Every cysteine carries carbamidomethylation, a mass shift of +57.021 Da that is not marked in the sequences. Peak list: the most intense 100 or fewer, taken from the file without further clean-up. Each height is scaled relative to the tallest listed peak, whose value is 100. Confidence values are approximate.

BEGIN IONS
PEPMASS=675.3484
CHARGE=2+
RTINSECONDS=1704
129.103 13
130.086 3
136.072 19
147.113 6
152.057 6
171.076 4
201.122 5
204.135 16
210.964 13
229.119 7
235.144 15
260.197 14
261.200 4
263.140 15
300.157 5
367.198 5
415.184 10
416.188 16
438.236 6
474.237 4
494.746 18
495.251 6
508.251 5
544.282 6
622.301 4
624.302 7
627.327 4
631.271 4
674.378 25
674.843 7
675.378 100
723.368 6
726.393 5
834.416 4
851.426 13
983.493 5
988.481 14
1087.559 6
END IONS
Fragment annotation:
147.113	y1
204.135	y2
367.198	y3
438.236	y4
624.302	y6
723.368	y7
851.426	y8
988.481	y9
494.746	y9^2+
1087.559	y10
544.282	y10^2+
263.140	b2
627.327	b5
726.393	b6
983.493	b9
129.103	y1-18
130.086	y1-17
235.144	a2
495.251	y9^2+ isotope
Sequences that fit:
  YVVHQVAN(deam)AYGK, probable, 95%
Explained intensity: 40% | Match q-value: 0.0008 | Neutral mass: 1348.682 Da | Order taken from the database: Y1-V2, A7-N8

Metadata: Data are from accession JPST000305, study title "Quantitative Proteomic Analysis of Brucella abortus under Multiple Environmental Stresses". The specimen is from Brucella abortus. Cells were washed, sonicated in lysis buffer, then proteins were reduced, alkylated and trypsin-digested in solution. Nano-LC C18, 195 min gradient, Q Exactive HF, data-dependent top-15 HCD, label-free quantification with Proteome Discoverer/SEQUEST. Conditions of this sample: strain: 104-M; material: cells. Protease: trypsin.